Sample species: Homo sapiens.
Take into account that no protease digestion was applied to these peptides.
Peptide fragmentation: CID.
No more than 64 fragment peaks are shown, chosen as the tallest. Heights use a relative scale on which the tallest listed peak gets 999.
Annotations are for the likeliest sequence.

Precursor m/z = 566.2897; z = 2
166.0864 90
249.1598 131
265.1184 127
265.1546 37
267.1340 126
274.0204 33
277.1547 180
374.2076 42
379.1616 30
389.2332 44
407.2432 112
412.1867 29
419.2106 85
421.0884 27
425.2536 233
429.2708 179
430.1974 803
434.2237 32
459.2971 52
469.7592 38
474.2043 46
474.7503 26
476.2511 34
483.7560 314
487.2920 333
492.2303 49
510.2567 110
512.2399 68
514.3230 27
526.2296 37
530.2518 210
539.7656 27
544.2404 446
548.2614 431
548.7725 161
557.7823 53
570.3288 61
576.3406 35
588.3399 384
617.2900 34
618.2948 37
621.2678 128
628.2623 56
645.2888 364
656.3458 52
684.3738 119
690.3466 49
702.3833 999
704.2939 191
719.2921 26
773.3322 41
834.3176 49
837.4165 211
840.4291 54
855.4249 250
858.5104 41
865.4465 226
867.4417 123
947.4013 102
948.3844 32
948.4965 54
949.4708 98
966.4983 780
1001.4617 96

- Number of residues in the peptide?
  Length: 9 residues.

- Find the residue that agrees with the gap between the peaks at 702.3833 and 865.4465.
  Gap: 163.0632 | Match: tyrosine (Y) | Residue mass: 163.0633

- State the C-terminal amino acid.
  F, that is, phenylalanine.

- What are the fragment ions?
  166.0864: y_1, 267.1340: y_2, 430.1974: y_3, 544.2404: y_4, 645.2888: y_5, 855.4249: y_7, 277.1547: b_2, 374.2076: b_3, 487.2920: b_4, 588.3399: b_5, 702.3833: b_6, 865.4465: b_7, 966.4983: b_8, 412.1867: y_3-H2O, 526.2296: y_4-H2O, 628.2623: y_5-NH3, 837.4165: y_7-H2O, 1001.4617: y_8-NH3, 570.3288: b_5-H2O, 684.3738: b_6-H2O, 949.4708: b_8-NH3, 249.1598: a_2, 459.2971: a_4, 557.7823: precursor-NH3 2+, 265.1184: internal-YT, 379.1616: internal-TNY, 690.3466: internal-PLTNYT

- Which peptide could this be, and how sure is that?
  LYPLTNYTF, 99%

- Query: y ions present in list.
  y1, y2, y3, y4, y5 and y7.